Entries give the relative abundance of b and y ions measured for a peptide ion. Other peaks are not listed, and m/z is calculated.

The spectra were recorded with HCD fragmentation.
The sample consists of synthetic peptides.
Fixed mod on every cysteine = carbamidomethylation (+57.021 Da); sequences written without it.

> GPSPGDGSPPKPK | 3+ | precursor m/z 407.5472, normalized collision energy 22
155.081 293 b2
242.114 245 b3
244.166 57 y2
283.687 253 y5^2+
441.738 55 y9^2+
469.313 139 y4
490.264 999 y10^2+
533.780 777 y11^2+
566.366 271 y5
568.236 59 b7
655.268 45 b8
710.420 36 y7

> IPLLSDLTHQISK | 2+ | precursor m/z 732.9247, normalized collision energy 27
147.113 31 y1
211.144 221 b2
234.145 120 y2
324.228 240 b3
347.229 55 y3
437.312 75 b4
475.287 49 y4
495.785 6 b9^2+
514.772 10 y9^2+
524.344 23 b5
559.814 93 b10^2+
571.314 67 y10^2+
612.346 67 y5
616.356 38 b11^2+
627.856 98 y11^2+
639.371 56 b6
659.872 32 b12^2+
676.383 999 y12^2+
713.394 70 y6
752.455 18 b7
826.478 55 y7
853.503 11 b8
941.505 80 y8
990.562 26 b9
1028.537 306 y9
1118.620 59 b10
1141.621 169 y10
1231.704 62 b11
1254.705 137 y11
1318.737 14 b12
1351.758 30 y12

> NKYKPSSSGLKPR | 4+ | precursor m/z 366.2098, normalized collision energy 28
136.074 93 imm Y
136.589 71 y2^2+
175.119 98 y1
243.145 110 b2
272.172 999 y2
310.179 433 y9^3+
329.206 63 y6^2+
372.722 99 y7^2+
400.267 122 y3
406.208 98 b3
407.231 233 y11^3+
416.238 329 y8^2+
449.930 352 y12^3+
464.764 933 y9^2+
528.812 209 y10^2+
610.343 43 y11^2+
657.404 110 y6
744.436 91 y7
831.468 115 y8
949.474 66 b9

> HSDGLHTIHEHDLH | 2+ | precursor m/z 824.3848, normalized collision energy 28
156.077 829 y1
225.098 231 b2
269.161 564 y2
340.125 333 b3
384.188 246 y3
397.147 81 b4
510.231 361 b5
521.247 278 y4
647.290 241 b6
650.289 190 y5
654.826 100 y11^2+
690.308 999 b12^2+
712.339 270 y12^2+
746.850 973 b13^2+
748.337 124 b7
755.855 759 y13^2+
787.348 456 y6
861.421 253 b8
900.432 149 y7
998.480 223 b9
1001.480 213 y8
1127.523 312 b10
1138.539 337 y9
1264.582 163 b11
1308.644 271 y11
1379.609 474 b12
1423.671 109 y12
1492.693 324 b13

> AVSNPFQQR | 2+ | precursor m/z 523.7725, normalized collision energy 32
171.113 319 b2
175.119 61 y1
258.145 55 b3
289.656 2 y4^2+
303.178 74 y2
338.182 460 y5^2+
372.188 16 b4
395.204 26 y6^2+
431.236 113 y3
438.720 4 y7^2+
469.241 2 b5
578.305 127 y4
616.309 3 b6
675.357 999 y5
744.367 4 b7
789.400 148 y6
876.432 667 y7
975.501 8 y8

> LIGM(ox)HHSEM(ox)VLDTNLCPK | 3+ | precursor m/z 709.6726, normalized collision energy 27
147.113 76 y1
227.175 206 b2
244.166 270 y2
404.196 110 y3
461.216 129 b8^2+
517.280 38 y4
534.734 586 b9^2+
568.291 23 b5
584.268 655 b10^2+
631.323 120 y5
640.810 223 b11^2+
698.323 266 b12^2+
705.350 93 b6
732.371 284 y6
780.363 37 y13^2+
792.382 32 b7
805.869 85 b14^2+
847.398 735 y7
848.893 80 y14^2+
862.411 157 b15^2+
921.425 37 b8
922.410 34 y15^2+
942.426 132 b16^2+
950.921 999 y16^2+
960.482 446 y8
1007.463 76 y17^2+
1059.550 117 y9
1167.529 32 b10
1422.660 22 y12

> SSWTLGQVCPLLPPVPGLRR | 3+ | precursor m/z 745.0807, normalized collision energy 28
175.071 28 b2
175.119 15 y1
299.693 41 y5^2+
349.227 3 y6^2+
361.151 36 b3
397.753 13 y7^2+
446.280 233 y8^2+
462.198 81 b4
502.822 15 y9^2+
575.282 24 b5
598.378 11 y5
607.890 77 y11^2+
632.304 4 b6
687.906 161 y12^2+
737.440 183 y13^2+
760.362 5 b7
794.500 4 y7
801.469 133 y14^2+
829.980 999 y15^2+
859.431 15 b8
886.522 403 y16^2+
891.552 37 y8
937.046 423 y17^2+
1030.085 50 y18^2+
1342.682 14 b12

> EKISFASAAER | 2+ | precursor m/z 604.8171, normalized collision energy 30
175.119 63 y1
258.145 134 b2
304.162 13 y2
371.229 299 b3
375.199 24 y3
376.190 4 y7^2+
446.236 42 y4
458.261 36 b4
476.248 4 y9^2+
533.268 180 y5
540.296 105 y10^2+
604.305 410 y6
605.329 320 b5
676.366 8 b6
751.373 284 y7
838.405 999 y8
951.489 657 y9
1034.515 4 b10

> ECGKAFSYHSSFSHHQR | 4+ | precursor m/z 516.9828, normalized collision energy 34
175.119 452 y1
220.622 673 y3^2+
289.151 227 y4^2+
303.178 485 y2
332.667 111 y5^2+
374.844 278 y9^3+
440.236 999 y3
449.718 300 y7^2+
458.210 102 y11^3+
493.234 850 y8^2+
561.763 642 y9^2+
577.295 250 y4
592.617 199 y15^3+
643.295 150 y10^2+
645.960 149 y16^3+
664.327 276 y5
686.811 270 y11^2+
760.345 228 y12^2+
795.863 533 y13^2+
898.428 314 y7
985.460 371 y8

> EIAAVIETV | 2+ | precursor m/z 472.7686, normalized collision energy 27
118.086 530 y1
219.134 999 y2
243.134 306 b2
385.208 304 b4
484.277 613 b5
597.361 159 b6
726.403 98 b7

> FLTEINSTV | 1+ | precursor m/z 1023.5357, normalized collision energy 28
219.134 56 y2
261.160 324 b2
306.166 53 y3
362.207 271 b3
420.209 59 y4
491.250 999 b4
533.293 116 y5
604.334 408 b5
662.336 35 y6
718.377 196 b6
763.383 40 y7
805.409 150 b7
906.457 67 b8

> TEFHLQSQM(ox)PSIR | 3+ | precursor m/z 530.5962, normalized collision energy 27
175.119 81 y1
231.098 118 b2
236.648 140 y4^2+
288.203 80 y2
310.165 24 y5^2+
378.687 33 b6^2+
422.203 40 b7^2+
472.288 999 y4
486.233 145 b8^2+
559.750 94 b9^2+
619.323 198 y5
628.309 41 b5
680.346 216 y11^2+
744.867 73 y12^2+
756.367 97 b6
834.414 71 y7
843.400 82 b7
962.472 34 y8
971.458 97 b8
1118.494 24 b9